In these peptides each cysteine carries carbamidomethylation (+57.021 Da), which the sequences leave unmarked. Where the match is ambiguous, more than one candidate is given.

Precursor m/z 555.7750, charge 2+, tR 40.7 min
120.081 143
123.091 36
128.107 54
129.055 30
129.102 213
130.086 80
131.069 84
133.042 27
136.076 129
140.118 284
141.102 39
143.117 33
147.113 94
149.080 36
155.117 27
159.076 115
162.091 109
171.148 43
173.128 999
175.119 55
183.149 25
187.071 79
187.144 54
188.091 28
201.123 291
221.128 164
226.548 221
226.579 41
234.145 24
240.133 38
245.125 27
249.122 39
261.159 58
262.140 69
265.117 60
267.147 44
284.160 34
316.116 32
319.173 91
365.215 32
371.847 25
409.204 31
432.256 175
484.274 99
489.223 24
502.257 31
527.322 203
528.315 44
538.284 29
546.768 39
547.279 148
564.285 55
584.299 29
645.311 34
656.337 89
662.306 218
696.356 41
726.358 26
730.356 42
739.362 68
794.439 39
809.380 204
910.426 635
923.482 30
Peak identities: imm F (120.081) | a_2 (173.128) | y_1 (175.119) | b_2 (201.123) | internal TF-CO (221.128) | y_2-NH3 (245.125) | internal TF (249.122) | b_3-H2O (284.160) | y_3 (319.173) | y_4 (432.256) | p-H2O++ (546.768) | y_5 (547.279) | y_6 (662.306) | y_7 (809.380) | y_8 (910.426)
Likeliest peptide: TVTFDDLGSR (prob. 99%)
Mods: none | Elemental formula: C47H75N13O18 | Precursor mass error: +0.1 ppm | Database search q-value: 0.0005 | Precursor neutral mass: 1109.535 Da

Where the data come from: The sample under study is from Arabidopsis thaliana. The proteins had been digested by trypsin. Acquisition: HCD on Orbitrap Exploris 480.